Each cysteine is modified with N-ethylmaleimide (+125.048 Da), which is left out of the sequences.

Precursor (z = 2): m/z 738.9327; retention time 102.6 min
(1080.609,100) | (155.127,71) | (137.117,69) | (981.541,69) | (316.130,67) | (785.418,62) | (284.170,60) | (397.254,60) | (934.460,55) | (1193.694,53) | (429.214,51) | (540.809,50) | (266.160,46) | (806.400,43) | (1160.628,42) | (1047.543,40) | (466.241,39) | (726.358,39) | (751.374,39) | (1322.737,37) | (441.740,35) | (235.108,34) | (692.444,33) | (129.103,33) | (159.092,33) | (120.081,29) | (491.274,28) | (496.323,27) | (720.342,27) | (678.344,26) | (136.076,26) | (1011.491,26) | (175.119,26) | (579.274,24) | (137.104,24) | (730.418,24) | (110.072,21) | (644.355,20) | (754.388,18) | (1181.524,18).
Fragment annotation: 155.127 [y1 +K[Label:13C(6)15N(2)]], 284.170 [y2 +E], 397.254 [y3 +I], 496.323 [y4 +V], 692.444 [y6 +PV], 785.418 [b6], 441.740 [b7(2+) +P], 981.541 [b8 +V], 491.274 [b8(2+)], 1080.609 [b9 +V], 540.809 [b9(2+)], 1193.694 [b10 +I], 1322.737 [b11 +E], 137.117 [y1-H2O], 266.160 [y2-H2O], 730.418 [prec-NH3(2+)], 136.076 [imm. Y]
ID: NIR[Label:13C(6)15N(4)]DYIPVVIEK[Label:13C(6)15N(2)]
Probability correct: 99%
PTMs: a heavy SILAC label on R3 and a heavy SILAC label on K12 | Molecular formula: C55[13C]12H111N11[15N]6O19 | Calculated monoisotopic mass: 1475.8467 Da | Backbone bonds with an ion: 6 of 11 | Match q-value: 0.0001 | From protein: Tyrosyl-DNA phosphodiesterase 1 (Tdp1, Q9VQM4) | Species: Drosophila melanogaster | Order not shown by the fragments: N1-I6

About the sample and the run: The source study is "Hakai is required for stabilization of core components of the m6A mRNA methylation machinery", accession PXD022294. The specimen is from Drosophila melanogaster. Sample conditions: strain: S2R+; material: cells; silac mix: Hakai knockdown (heavy) vs lacZ control knockdown (light), forward. The enzyme used for digestion was trypsin. The peptide ions were fragmented by HCD; the mass spectrometer was Q Exactive Plus.